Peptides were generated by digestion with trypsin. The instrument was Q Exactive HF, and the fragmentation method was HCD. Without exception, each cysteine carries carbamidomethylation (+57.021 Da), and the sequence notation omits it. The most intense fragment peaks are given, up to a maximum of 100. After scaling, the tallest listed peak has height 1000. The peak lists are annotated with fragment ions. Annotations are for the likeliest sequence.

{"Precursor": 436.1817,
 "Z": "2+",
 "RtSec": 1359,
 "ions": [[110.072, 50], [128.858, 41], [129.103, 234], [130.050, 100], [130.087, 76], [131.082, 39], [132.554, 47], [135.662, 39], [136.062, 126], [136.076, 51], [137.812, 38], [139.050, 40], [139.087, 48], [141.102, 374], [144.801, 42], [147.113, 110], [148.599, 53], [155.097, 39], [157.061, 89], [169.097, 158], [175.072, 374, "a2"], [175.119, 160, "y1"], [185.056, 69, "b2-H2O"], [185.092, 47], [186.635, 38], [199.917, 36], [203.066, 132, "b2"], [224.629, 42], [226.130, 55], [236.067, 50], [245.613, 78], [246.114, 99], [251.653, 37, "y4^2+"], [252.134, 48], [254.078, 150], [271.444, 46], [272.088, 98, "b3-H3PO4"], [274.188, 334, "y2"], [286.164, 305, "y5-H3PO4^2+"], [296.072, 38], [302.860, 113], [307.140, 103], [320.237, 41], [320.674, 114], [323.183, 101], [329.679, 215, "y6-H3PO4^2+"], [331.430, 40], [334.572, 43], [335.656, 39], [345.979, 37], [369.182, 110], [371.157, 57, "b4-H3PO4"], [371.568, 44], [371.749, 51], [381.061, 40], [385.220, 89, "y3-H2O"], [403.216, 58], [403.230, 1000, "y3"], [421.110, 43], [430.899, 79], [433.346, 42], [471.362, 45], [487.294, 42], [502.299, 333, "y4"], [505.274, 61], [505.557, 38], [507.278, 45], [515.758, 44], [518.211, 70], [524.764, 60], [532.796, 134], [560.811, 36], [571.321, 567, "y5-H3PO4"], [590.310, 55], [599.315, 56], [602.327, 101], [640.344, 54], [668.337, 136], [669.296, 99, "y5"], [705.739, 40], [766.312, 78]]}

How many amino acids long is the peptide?
7 amino acid residues.

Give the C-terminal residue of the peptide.
That is arginine (R).

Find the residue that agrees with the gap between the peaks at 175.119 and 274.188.
Delta = 99.069; match: valine (V) (residue mass 99.068).

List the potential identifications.
1) DSS(ph)VEVR (99%)